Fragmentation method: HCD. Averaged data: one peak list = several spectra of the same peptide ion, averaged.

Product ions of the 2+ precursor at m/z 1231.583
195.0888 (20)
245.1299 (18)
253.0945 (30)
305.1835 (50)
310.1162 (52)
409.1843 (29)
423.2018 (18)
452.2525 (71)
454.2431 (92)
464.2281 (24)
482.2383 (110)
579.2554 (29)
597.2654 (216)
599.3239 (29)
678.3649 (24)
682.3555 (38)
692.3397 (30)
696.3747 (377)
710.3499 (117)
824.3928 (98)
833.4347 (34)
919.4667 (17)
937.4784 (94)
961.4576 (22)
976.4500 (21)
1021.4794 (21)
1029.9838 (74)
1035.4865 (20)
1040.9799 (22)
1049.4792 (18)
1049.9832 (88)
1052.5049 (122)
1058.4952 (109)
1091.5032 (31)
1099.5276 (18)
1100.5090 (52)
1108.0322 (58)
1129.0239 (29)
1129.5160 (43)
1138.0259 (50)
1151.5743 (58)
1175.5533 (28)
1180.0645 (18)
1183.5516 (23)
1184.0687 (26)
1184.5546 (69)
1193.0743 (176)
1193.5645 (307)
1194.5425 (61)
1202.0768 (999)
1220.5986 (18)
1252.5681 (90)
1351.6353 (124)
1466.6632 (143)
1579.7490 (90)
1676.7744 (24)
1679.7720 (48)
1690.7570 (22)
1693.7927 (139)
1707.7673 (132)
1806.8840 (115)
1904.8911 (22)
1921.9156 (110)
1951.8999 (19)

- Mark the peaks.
  305.18: y3
452.25: y4
599.32: y5
696.37: y6
833.43: y7
482.24: b5
597.27: b6
710.35: b7
824.39: b8
937.48: b9
1052.50: b10
1151.57: b11
678.36: y6-H2O
464.23: b5-H2O
579.26: b6-H2O
692.34: b7-H2O
919.47: b9-H2O
1035.49: b10-NH3
454.24: a5
682.36: a7
310.12: int GHD
409.18: int VGHD
423.20: int GHDL

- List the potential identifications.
  STVGHDLNLDVCSKC(+57.02)HPFFTGK
Estimated probability: 0.99

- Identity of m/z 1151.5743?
  The peak at m/z 1151.5743 is assigned to b11, which represents the first 11 residues (STVGHDLNLDV), charge 1+.